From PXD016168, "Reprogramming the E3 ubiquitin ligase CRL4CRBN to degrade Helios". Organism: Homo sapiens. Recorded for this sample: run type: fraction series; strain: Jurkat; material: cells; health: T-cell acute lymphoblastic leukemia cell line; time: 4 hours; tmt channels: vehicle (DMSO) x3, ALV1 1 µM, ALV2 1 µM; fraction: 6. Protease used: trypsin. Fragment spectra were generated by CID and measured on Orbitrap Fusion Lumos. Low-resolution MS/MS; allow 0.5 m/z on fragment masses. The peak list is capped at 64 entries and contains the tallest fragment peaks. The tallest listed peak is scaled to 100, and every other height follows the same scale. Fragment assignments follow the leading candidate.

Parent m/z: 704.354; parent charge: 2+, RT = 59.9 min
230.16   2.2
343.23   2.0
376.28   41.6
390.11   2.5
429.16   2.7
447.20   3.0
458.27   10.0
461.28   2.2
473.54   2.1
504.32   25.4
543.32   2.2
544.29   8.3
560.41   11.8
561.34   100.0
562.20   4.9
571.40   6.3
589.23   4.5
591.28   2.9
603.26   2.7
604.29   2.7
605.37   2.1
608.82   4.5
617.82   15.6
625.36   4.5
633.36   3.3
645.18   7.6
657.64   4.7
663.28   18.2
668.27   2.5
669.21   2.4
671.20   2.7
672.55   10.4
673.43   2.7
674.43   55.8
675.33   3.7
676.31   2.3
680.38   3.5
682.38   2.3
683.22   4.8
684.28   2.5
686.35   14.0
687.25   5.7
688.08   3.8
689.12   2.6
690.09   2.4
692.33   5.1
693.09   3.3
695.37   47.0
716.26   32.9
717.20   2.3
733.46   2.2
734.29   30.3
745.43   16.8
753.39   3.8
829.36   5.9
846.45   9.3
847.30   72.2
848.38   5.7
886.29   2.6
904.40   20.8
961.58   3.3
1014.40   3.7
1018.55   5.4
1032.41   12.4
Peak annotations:
- 376.28: y1
- 390.11: b3
- 429.16: b4-H2O
- 447.20: b4
- 504.32: y2
- 543.32: y3-H2O
- 544.29: y3-NH3
- 560.41: y9++
- 561.34: y3
- 562.20: b5
- 617.82: y10++
- 645.18: b6-H2O
- 663.28: b6
- 674.43: y4
- 675.33: y4 iso1
- 695.37: prec-H2O++
- 716.26: b7-H2O
- 717.20: b7-H2O iso1
- 734.29: b7
- 745.43: y5
- 829.36: b8-H2O
- 846.45: y6
- 847.30: b8
- 848.38: b8 iso1
- 886.29: b9-H2O
- 904.40: b9
- 961.58: y7
- 1014.40: b10-H2O
- 1018.55: y8
- 1032.41: b10
Possible identities:
- [+42.0106]-MDTGDTALGQK[+229.1629]	firm
Modifications: acetylation on the N-terminus and a TMT 6/10/11-plex tag on K11 | Elemental formula: C55[13C]4H99N14[15N]O22S | Calculated mass: 1406.6914 Da | Explained intensity: 81% | Backbone bonds with an ion: 10 of 10 | Protein's organism: Homo sapiens